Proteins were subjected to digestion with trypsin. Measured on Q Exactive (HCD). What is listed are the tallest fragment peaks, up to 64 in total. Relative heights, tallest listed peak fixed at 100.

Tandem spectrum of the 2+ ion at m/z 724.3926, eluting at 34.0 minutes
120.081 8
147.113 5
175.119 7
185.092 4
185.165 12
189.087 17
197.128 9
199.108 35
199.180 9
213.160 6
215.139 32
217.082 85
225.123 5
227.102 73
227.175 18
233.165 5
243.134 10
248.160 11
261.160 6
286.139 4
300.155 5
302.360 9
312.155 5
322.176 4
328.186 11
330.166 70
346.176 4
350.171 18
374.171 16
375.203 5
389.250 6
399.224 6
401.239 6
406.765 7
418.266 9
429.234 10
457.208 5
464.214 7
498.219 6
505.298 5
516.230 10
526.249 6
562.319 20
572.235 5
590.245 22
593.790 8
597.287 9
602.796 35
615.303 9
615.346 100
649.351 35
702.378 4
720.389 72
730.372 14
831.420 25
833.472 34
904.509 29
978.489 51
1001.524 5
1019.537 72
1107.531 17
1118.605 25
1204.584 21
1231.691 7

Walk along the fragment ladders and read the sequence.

The precursor at m/z 724.3926, charge 2+, has a neutral mass of 1446.771 Da.

y series, reading in from the C-terminus, initial value water plus a proton (19.018):
y1 147.113: +128.095 = K
y2 248.160: +101.047 = T
y4 418.266: +170.106 = perhaps A + V, or G + L/I (order unknown)
y5 505.298: +87.032 = S
y6 562.319: +57.021 = G
y7 649.351: +87.032 = S
y8 720.389: +71.038 = A
y9 833.472: +113.083 = L/I
y10 904.509: +71.037 = A
y11 1019.537: +115.028 = D
y12 1118.605: +99.068 = V
y13 1231.691: +113.086 = L/I
From: last y ion; to: whole peptide (MH+); difference: 216.09 = perhaps D + T, or E + S (order unknown)

b ions read from the N-terminal end; the starting point is a proton (1.007):
b2 217.082: +216.075 = perhaps D + T, or E + S (order unknown)
b3 330.166: +113.084 = L/I
b4 429.234: +99.068 = V
b(n) 615.303: +186.069 = perhaps W, or A + D, or E + G (order unknown)

What the steps support is [gap 216.075]LVDALASGS[gap 170.106]TK; they leave the rest open. L = Leu or Ile.

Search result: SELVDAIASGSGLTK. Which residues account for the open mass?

- SE: calculated 216.075, observed 216.075
- GL: calculated 170.106, observed 170.106
Total: 1446.757 Da calculated, 1446.771 Da from the precursor.

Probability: 0.90
Assignments: 147.113 -> y1, 185.165 -> int LV-CO, 189.087 -> a2, 197.128 -> int LT-H2O, 213.160 -> int LV, 215.139 -> int LT, 217.082 -> b2, 225.123 -> int EL-H2O, 243.134 -> int EL, 248.160 -> y2, 286.139 -> int VDA, 300.155 -> int DAI, 312.155 -> b3-H2O, 328.186 -> int LVD, 330.166 -> b3, 399.224 -> int LVDA, 401.239 -> y4-NH3, 418.266 -> y4, 429.234 -> b4, 505.298 -> y5, 526.249 -> b5-H2O, 562.319 -> y6, 597.287 -> b6-H2O, 615.303 -> b6, 649.351 -> y7, 702.378 -> y8-H2O, 720.389 -> y8, 833.472 -> y9, 904.509 -> y10, 1001.524 -> y11-H2O, 1019.537 -> y11, 1118.605 -> y12, 1231.691 -> y13